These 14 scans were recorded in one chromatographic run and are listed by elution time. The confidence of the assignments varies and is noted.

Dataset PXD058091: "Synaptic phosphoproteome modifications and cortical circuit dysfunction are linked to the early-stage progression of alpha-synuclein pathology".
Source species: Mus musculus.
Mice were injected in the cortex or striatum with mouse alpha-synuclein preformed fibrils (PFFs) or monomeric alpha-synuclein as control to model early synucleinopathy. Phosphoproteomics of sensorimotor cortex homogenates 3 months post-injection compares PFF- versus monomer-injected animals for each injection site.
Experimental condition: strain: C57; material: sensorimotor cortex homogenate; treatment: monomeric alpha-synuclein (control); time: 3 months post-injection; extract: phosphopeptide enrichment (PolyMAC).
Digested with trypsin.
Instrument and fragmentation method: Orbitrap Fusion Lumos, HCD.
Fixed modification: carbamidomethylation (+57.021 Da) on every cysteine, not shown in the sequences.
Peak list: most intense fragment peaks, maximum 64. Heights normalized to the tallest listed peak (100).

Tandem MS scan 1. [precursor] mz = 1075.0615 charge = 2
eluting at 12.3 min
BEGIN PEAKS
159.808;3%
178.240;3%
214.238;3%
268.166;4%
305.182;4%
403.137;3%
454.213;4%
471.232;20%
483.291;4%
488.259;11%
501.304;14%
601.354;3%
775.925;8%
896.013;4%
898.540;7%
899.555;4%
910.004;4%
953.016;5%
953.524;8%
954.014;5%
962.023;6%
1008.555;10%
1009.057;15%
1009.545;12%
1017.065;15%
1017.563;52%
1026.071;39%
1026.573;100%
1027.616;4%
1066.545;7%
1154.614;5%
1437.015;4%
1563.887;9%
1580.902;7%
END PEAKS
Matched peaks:
305.182	y3
501.304	y5
898.540	y9
471.232	b4
483.291	y5-H2O
1580.902	y15-H3PO4
962.023	y18-H3PO4++
454.213	b4-NH3
775.925	b14-H3PO4++
953.016	b18-H3PO4++
1026.071	prec-H3PO4++
1066.545	prec-NH3++
268.166	internal PVA
953.524	b18-H3PO4++ M+1
Match: QRADSRES(+79.97)LKPATKPVASK, weak; alternatively QRADS(+79.97)RESLKPATKPVASK, weak
These differ only in where the modification sits.

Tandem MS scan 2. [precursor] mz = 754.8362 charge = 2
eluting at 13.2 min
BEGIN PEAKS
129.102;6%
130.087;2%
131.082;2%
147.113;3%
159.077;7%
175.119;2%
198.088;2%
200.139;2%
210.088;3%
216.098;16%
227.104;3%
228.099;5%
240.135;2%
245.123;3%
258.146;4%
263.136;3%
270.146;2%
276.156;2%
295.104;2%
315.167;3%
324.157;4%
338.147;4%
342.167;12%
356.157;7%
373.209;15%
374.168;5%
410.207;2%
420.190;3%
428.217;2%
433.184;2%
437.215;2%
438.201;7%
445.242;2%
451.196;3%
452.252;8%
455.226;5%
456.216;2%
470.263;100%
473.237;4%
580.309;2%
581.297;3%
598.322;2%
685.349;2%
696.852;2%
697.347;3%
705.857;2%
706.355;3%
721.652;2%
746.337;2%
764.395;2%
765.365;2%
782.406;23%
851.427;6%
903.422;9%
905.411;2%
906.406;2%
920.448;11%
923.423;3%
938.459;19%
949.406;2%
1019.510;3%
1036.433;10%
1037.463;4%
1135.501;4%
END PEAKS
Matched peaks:
147.113	y1
276.156	y2
373.209	y3
470.263	y4
598.322	y5
685.349	y6
782.406	y7
949.406	y8
1036.433	y9
1135.501	y10
159.077	b2
374.168	b4
473.237	b5
129.102	y1-H2O
130.087	y1-NH3
258.146	y2-H2O
452.252	y4-H2O
580.309	y5-H2O
581.297	y5-NH3
764.395	y7-H2O
851.427	y8-H3PO4
938.459	y9-H3PO4
228.099	b3-H2O
356.157	b4-H2O
455.226	b5-H2O
131.082	a2
445.242	a5
198.088	internal SQ-H2O
216.098	internal SQ
227.104	internal PE
315.167	internal SQV
324.157	internal PPE
410.207	internal PSQP
Match: GTSQVSS(+79.97)PSQPPEK, very strong
Intensity explained: 73%
Cleavages seen: 11 of 13
Residues the ladder does not order: G1-T2, S3-Q4

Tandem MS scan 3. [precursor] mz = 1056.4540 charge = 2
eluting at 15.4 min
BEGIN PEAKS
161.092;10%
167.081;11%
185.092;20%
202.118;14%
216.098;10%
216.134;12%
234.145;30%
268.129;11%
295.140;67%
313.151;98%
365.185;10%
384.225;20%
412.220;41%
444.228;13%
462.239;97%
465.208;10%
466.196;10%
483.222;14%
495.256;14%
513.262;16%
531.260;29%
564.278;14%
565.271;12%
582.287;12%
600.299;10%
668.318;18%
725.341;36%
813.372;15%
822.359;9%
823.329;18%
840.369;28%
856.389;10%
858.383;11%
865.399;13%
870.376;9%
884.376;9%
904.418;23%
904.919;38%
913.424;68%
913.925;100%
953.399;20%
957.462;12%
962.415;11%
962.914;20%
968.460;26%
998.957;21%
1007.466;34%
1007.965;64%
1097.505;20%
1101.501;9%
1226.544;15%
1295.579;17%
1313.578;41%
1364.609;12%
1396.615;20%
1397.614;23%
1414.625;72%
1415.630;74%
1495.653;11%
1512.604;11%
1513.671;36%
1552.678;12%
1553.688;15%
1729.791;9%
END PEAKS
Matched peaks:
234.145	y2
365.185	y3
462.239	y4
1512.604	y13
870.376	y15++
962.415	y17++
600.299	b6
216.134	y2-H2O
444.228	y4-H2O
531.260	y5-H3PO4
668.318	y6-H3PO4
725.341	y7-H3PO4
840.369	y8-H3PO4
968.460	y9-H3PO4
1097.505	y10-H3PO4
1226.544	y11-H3PO4
1313.578	y12-H3PO4
1414.625	y13-H3PO4
913.424	y17-H3PO4++
953.399	y17-H2O++
268.129	b3-H2O
483.222	b5-H2O
582.287	b6-H2O
1552.678	b15-H3PO4
161.092	a2
1007.466	prec-H3PO4++
167.081	internal PS-H2O
185.092	internal PS
216.098	internal SQ
295.140	internal PSQ-H2O
313.151	internal PSQ
412.220	internal PSQV
913.925	y17-H3PO4++ M+1
962.914	y17++ M+1
1007.965	prec-H3PO4++ M+1
1415.630	y13-H3PO4 M+1
1553.688	b15-H3PO4 M+1
Match: STPSQVTSEEKDGHS(+79.97)PMSK, very strong
Intensity explained: 74%
Cleavages seen: 6 of 18
Residues the ladder does not order: S1-T2, P3-S4, Q5-V6, T7-S15, S18-K19

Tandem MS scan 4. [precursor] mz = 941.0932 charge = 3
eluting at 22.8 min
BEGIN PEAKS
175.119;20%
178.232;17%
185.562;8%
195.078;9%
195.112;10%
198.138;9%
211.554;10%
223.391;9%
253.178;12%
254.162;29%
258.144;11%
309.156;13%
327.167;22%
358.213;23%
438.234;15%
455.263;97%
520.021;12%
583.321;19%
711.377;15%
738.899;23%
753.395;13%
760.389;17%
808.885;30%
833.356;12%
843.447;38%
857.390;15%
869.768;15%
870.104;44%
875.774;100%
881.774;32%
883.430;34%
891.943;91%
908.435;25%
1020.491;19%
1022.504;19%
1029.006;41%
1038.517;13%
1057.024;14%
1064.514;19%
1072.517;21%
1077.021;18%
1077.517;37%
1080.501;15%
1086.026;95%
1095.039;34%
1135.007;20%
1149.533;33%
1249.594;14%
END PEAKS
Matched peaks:
358.213	y3
455.263	y4
583.321	y10++
738.899	y13++
254.162	b2
753.395	b6
438.234	y4-NH3
1080.501	b9-H3PO4
1135.007	b19-H3PO4++
908.435	prec-H3PO4+++
309.156	internal NPP
Match: RPNKQEES(+79.97)ES(+79.97)PVDRPLTENPPNK, strong
Intensity explained: 23%
Cleavages seen: 6 of 22
Residues the ladder does not order: R1-P2, N3-E6, E7-S10, P11-D13, R14-N19, P21-K23

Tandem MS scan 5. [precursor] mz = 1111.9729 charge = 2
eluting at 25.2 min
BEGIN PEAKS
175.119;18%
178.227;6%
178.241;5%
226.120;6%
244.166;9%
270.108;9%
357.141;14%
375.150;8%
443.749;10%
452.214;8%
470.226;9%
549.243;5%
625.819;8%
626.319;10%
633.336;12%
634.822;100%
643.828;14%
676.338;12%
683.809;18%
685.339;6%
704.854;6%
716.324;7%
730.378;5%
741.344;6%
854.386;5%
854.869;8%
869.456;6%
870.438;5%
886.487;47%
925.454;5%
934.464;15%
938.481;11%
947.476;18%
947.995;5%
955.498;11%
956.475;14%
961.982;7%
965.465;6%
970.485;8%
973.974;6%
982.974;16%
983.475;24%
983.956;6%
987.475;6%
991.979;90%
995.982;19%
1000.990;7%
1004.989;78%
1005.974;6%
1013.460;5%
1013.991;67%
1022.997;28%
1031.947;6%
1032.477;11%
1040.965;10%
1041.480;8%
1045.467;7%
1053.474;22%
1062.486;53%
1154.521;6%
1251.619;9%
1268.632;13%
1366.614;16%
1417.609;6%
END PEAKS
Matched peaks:
175.119	y1
633.336	y6
886.487	y8
1053.474	y9
1366.614	y12
683.809	y12++
375.150	b4
869.456	y8-NH3
955.498	y9-H3PO4
1268.632	y12-H3PO4
634.822	y12-H3PO4++
1045.467	y19-H2O++
270.108	b3-H2O
357.141	b4-H2O
470.226	b5-H2O
Match: DTASLSTT(+79.97)PSES(+79.97)PRAQATSR, weak; alternatively DTASLS(+79.97)TTPSES(+79.97)PRAQATSR, very weak; alternatively DTASLST(+79.97)TPSES(+79.97)PRAQATSR, very weak; alternatively DTAS(+79.97)LSTTPSES(+79.97)PRAQATSR, very weak
These differ only in where the modification sits.

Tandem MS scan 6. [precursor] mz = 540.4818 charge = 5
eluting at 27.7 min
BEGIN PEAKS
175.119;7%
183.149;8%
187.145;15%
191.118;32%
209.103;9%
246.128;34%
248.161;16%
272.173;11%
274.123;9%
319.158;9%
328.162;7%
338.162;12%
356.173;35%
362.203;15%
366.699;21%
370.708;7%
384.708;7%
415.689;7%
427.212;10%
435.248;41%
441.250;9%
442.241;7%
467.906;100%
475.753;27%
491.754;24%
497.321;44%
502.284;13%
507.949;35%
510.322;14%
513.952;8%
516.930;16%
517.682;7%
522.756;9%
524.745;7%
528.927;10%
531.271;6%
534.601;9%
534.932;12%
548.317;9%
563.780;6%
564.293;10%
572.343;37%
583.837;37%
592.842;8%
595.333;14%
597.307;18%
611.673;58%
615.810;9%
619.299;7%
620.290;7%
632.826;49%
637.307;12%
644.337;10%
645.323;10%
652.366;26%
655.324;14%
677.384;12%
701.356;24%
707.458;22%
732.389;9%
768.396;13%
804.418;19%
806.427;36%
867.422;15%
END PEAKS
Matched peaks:
175.119	y1
272.173	y2
497.321	y4
707.458	y6
510.322	y9++
644.337	y16+++
655.324	b7
328.162	b7++
768.396	b8
384.708	b8++
637.307	b7-H2O
319.158	b7-H2O++
Match: KGGHSSTLPES(+79.97)FENKPSKPIPKPR, strong
Intensity explained: 15%
Cleavages seen: 7 of 23
Residues the ladder does not order: K1-T7, P9-K15, P16-K18, P19-I20, P21-K22

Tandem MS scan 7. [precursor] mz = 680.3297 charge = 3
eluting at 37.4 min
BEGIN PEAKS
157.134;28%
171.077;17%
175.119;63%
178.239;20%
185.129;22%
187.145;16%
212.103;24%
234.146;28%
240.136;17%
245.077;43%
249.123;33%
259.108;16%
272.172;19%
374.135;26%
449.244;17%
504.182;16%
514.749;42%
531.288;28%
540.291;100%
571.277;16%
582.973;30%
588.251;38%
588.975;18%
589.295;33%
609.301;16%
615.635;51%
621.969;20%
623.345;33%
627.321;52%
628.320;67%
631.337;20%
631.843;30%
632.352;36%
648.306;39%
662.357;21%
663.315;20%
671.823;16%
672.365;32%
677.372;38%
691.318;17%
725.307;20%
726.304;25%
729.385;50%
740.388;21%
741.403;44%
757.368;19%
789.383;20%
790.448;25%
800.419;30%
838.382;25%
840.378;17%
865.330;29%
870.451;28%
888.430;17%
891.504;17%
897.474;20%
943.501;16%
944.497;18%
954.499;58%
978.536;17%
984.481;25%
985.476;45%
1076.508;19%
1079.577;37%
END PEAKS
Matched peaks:
175.119	y1
672.365	y6
729.385	y7
800.419	y8
897.474	y9
449.244	y9++
954.499	y10
888.430	b9-H3PO4
Match: GQGTLQHS(+79.97)PVGPAGPASIER, moderate; alternatively GQGT(+79.97)LQHSPVGPAGPASIER, very weak
These differ only in where the modification sits.

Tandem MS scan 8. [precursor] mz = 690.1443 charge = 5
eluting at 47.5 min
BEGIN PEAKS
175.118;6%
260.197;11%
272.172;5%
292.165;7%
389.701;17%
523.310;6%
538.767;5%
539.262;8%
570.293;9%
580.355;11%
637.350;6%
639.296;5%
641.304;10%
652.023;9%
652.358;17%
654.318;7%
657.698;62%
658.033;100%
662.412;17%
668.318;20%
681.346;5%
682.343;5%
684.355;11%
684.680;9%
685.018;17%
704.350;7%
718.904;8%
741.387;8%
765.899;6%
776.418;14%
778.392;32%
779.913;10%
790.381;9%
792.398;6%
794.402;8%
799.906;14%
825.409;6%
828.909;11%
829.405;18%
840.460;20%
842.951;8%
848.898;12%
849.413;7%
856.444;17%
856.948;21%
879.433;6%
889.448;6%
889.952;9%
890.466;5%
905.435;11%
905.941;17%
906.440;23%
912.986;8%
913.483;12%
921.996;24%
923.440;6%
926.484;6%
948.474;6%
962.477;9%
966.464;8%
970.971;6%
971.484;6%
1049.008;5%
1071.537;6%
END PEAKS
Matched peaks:
175.118	y1
272.172	y2
681.346	y7
778.392	y8
389.701	y8++
879.433	y9
966.464	y10
828.909	b14++
905.941	b16++
962.477	b17++
948.474	y10-H2O
538.767	y11-H2O++
539.262	y11-NH3++
580.355	b5-H3PO4
779.913	b14-H3PO4++
856.948	b16-H3PO4++
913.483	b17-H3PO4++
1071.537	b21-H3PO4++
829.405	b14++ M+1
906.440	b16++ M+1
Match: LLRQS(+79.97)PPLAGREEEPGLGDSGIQSTPGSGHAPR, strong
Intensity explained: 29%
Cleavages seen: 9 of 32
Residues the ladder does not order: L1-E14, P15-G16, G18-Q23, G27-A31

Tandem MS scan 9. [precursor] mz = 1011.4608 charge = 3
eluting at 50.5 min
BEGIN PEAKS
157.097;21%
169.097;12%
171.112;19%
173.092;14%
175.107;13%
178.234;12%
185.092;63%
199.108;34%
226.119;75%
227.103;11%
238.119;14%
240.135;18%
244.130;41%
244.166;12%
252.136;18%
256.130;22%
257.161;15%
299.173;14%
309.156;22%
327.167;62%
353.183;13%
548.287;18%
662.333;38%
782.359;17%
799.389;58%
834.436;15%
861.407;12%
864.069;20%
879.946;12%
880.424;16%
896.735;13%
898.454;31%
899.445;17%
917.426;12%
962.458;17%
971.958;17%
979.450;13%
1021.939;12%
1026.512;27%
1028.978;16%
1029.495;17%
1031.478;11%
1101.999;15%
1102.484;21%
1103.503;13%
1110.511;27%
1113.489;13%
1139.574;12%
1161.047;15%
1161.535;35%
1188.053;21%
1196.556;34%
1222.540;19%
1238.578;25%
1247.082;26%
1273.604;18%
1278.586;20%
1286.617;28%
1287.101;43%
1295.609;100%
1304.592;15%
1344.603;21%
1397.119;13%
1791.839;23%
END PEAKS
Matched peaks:
548.287	y4
662.333	y5
799.389	y6
898.454	y7
1026.512	y8
879.946	y14++
1344.603	y22++
244.130	b3
257.161	y2-H2O
782.359	y6-NH3
971.958	y16-H3PO4++
1028.978	y17-H3PO4++
1110.511	y18-H3PO4++
1161.047	y19-H3PO4++
1196.556	y20-H3PO4++
1247.082	y21-H3PO4++
1295.609	y22-H3PO4++
226.119	b3-H2O
327.167	b4-H2O
171.112	internal TP-CO
173.092	internal AT
199.108	internal TP
Match: AATTPTATYNS(+79.97)DRDNSFLQVHNCIQK, strong; alternatively AATTPTATYNSDRDNS(+79.97)FLQVHNCIQK, very weak
These differ only in where the modification sits.
Intensity explained: 48%
Cleavages seen: 8 of 25
Residues the ladder does not order: A1-T3, P5-D12, R13-L18, C23-K26

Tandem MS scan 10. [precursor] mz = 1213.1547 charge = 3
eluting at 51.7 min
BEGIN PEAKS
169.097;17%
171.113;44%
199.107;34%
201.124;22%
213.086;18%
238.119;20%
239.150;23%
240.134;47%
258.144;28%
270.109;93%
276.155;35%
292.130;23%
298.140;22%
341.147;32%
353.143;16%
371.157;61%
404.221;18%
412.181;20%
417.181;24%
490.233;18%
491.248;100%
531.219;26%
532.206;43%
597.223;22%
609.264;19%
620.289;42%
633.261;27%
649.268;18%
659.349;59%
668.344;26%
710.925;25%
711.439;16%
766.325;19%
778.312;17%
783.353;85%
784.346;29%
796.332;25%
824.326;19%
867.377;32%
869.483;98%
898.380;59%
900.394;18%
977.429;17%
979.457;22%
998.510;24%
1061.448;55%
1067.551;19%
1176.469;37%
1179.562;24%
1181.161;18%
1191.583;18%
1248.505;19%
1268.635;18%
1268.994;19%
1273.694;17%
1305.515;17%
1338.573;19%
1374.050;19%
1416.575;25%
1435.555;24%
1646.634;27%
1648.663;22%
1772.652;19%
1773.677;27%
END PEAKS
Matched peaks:
276.155	y2
491.248	y4
620.289	y5
783.353	y6
898.380	y7
1061.448	y8
531.219	y8++
1176.469	y9
1305.515	y10
1646.634	y13
199.107	b2
371.157	b4
258.144	y2-H2O
766.325	y6-NH3
238.119	b3-H2O
353.143	b4-H2O
778.312	b7-NH3
171.113	a2
270.109	internal PGD
341.147	internal PEN
412.181	internal PENA
Match: TPGDFNYAYQKPENAAGS(+79.97)PDEEDYDYESQEK, strong
Intensity explained: 44%
Cleavages seen: 11 of 30
Residues the ladder does not order: T1-P2, G3-D4, F5-S18, P19-E21, S28-Q29, E30-K31

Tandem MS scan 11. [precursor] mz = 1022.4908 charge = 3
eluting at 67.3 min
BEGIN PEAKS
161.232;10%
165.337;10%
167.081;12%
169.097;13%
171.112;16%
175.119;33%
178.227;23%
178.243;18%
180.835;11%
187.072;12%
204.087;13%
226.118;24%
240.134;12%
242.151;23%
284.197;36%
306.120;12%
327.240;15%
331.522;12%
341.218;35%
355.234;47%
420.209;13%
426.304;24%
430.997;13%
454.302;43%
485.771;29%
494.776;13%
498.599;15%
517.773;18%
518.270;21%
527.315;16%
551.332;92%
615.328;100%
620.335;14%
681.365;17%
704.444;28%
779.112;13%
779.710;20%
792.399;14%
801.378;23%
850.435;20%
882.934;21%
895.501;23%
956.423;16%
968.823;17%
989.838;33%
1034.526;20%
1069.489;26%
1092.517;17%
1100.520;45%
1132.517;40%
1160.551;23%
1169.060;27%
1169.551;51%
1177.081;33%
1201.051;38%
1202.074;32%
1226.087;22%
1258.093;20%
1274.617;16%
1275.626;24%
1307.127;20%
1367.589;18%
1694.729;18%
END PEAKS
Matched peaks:
175.119	y1
518.270	y4
615.328	y5
1132.517	y9
171.112	b2
284.197	b3
355.234	b4
454.302	b5
704.444	b7
551.332	y5-CH4SO
1034.526	y9-H3PO4
517.773	y9-H3PO4++
681.365	y12-H3PO4++
1201.051	y22-H3PO4++
1307.127	y24-H3PO4++
1177.081	b23-H3PO4++
327.240	a4
426.304	a5
989.838	prec-H3PO4+++
242.151	internal GIA
341.218	internal GIAV
Match: LGIAVIHGEAQDAESDLVDGRHS(+79.97)PPM(+15.99)VR, strong
Intensity explained: 48%
Cleavages seen: 9 of 27
Residues the ladder does not order: L1-G2, I6-H7, G8-D19, G20-S23, P25-V27

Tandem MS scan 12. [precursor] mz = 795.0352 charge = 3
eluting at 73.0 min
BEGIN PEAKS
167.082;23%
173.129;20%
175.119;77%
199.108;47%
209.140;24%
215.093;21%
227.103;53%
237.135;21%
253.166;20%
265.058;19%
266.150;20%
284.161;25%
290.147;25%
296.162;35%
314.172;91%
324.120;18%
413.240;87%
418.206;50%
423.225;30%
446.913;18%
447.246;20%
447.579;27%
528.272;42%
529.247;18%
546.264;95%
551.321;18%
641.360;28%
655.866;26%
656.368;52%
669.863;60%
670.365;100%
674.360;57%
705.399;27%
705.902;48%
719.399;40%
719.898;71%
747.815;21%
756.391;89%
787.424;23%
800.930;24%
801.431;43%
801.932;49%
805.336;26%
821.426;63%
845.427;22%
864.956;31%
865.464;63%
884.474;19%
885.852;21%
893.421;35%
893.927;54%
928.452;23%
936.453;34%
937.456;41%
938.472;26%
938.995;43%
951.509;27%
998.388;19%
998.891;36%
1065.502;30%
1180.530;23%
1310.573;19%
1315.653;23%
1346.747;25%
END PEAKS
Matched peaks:
423.225	y3
551.321	y4
951.509	y8
1315.653	y11
528.272	b5
284.161	b3-H2O
173.129	a2
Match: LSTEPS(+79.97)PEFSNYSEIAKFEK, weak; alternatively LS(+79.97)TEPSPEFSNYSEIAKFEK, very weak; alternatively LST(+79.97)EPSPEFSNYSEIAKFEK, very weak
These differ only in where the modification sits.

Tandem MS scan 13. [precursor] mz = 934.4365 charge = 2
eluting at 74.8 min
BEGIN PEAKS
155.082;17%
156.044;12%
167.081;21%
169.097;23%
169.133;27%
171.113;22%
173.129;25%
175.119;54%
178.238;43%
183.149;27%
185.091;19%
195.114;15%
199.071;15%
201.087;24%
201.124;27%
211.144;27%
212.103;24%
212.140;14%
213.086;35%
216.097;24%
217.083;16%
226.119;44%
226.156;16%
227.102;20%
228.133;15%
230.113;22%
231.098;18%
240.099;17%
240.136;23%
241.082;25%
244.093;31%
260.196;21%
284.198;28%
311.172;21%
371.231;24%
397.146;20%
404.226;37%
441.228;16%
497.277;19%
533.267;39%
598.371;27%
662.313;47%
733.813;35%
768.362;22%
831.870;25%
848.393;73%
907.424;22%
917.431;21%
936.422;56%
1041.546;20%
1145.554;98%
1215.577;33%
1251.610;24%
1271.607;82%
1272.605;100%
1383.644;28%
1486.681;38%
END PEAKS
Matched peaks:
175.119	y1
404.226	y3
533.267	y4
662.313	y5
848.393	y6
1145.554	y9
171.113	b2
284.198	b3
371.231	b4
1271.607	y11-H3PO4
1486.681	y13-H3PO4
1272.605	y11-H3PO4 M+1
Match: GLLSQGS(+79.97)PLSWEETQR, very strong
Intensity explained: 37%
Cleavages seen: 9 of 15
Residues the ladder does not order: G1-L2, Q5-S7, P8-S10, T14-Q15

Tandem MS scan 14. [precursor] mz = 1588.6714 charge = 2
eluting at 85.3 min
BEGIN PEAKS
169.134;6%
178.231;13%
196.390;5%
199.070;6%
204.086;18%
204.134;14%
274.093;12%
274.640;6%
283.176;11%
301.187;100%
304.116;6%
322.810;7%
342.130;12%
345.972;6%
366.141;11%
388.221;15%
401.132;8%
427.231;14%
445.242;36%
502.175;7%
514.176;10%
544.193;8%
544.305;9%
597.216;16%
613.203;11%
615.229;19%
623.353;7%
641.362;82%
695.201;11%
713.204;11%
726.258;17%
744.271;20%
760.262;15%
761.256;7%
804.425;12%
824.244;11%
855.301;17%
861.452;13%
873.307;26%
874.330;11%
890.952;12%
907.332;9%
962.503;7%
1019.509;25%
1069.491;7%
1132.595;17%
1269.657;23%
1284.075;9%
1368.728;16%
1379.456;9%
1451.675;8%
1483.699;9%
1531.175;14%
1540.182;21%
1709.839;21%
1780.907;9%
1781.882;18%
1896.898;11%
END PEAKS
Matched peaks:
204.134	y2
301.187	y3
388.221	y4
445.242	y5
544.305	y6
641.362	y7
804.425	y8
861.452	y9
962.503	y10
1019.509	y11
1132.595	y12
1269.657	y13
1368.728	y14
1709.839	y17
1780.907	y18
890.952	y18++
713.204	b6
283.176	y3-H2O
427.231	y5-H2O
623.353	y7-H2O
514.176	b5-H3PO4
615.229	b6-H3PO4
695.201	b6-H2O
744.271	b7-H3PO4
824.244	b7-H2O
873.307	b8-H3PO4
342.130	internal PED
Match: (+42.01)-ASES(+79.97)DTEEFYDAPEDVHLGTGYPVGSPGK, weak; alternatively (+42.01)-AS(+79.97)ESDTEEFYDAPEDVHLGTGYPVGSPGK, very weak; alternatively (+42.01)-ASESDT(+79.97)EEFYDAPEDVHLGTGYPVGSPGK, very weak
These differ only in where the modification sits.